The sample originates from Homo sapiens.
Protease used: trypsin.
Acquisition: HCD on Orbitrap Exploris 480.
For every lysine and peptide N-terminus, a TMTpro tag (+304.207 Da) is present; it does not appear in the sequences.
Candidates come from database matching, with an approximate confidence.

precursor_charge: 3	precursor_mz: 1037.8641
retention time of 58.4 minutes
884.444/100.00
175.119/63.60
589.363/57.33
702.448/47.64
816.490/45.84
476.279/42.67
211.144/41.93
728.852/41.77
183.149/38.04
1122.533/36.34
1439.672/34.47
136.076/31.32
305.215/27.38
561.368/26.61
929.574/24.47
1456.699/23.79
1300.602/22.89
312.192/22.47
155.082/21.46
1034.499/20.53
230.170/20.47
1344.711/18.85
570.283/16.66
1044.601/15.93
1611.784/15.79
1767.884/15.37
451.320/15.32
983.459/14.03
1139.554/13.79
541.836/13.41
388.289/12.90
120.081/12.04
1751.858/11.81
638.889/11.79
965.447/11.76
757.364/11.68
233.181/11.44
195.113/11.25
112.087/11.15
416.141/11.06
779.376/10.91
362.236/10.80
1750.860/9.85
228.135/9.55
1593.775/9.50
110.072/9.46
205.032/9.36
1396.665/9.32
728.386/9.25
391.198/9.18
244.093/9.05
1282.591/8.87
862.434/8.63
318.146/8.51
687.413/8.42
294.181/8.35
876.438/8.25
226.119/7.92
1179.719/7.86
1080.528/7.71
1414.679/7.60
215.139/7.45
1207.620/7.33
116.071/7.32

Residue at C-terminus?
Arginine (R).

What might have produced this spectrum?
GNILNLN[Deamidated]GAGDPLTPGYPANEYAYRR
Est. probability: 99%

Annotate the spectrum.
112.087 = Imm-R-NH3, 136.076 = Imm-Y, 155.082 = PG internal, 175.119 = y1, 183.149 = PL-CO internal, 211.144 = PL internal, 215.139 = LT internal, 228.135 = NI internal, 244.093 = NE internal, 294.181 = PLT-H2O internal, 305.215 = intact tag, 312.192 = PLT internal, 318.146 = PGY internal, 362.236 = b1, 476.279 = b2, 561.368 = a3, 570.283 = y9^2, 589.363 = b3, 702.448 = b4, 728.386 = y5, 728.852 = y12^2, 779.376 = y13^2, 816.490 = b5, 884.444 = y15^2, 929.574 = b6, 1034.499 = y19^2, 1044.601 = b7, 1122.533 = y9-NH3, 1139.554 = y9, 1344.711 = b11, 1439.672 = y12-NH3, 1456.699 = y12, 1750.860 = y15-NH3, 1751.858 = y15-NH3+i, 1767.884 = y15

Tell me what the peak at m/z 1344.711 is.
The annotation at m/z 1344.711 is b11, which stands for the first 11 residues (GNILNLNGAGD), charge 1+.